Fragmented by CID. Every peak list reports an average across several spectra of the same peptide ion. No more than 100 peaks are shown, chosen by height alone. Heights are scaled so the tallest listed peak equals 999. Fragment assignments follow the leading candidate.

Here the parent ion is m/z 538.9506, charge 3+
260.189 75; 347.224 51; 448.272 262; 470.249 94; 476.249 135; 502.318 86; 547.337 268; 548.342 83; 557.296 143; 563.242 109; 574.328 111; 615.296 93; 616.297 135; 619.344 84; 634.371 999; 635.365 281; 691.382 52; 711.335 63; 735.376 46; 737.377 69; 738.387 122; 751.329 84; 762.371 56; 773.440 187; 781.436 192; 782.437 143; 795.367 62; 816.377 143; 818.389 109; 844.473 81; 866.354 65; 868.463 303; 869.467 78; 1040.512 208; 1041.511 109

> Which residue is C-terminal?
Lysine, i.e. K.

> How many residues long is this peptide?
Number of residues: 16.

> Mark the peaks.
260.189 is y2; 347.224 is y3; 448.272 is y4; 476.249 is b5; 547.337 is y5; 548.342 is y5 13C; 557.296 is b6-H2O; 634.371 is y6; 635.365 is y6 13C; 781.436 is y7; 782.437 is y7 13C; 816.377 is b9-H2O; 868.463 is y8; 869.467 is y8 13C; 1040.512 is y10; 1041.511 is y10 13C

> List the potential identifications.
LAFGSVGDSFSVTSIK (confidence 99%)

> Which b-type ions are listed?
b5.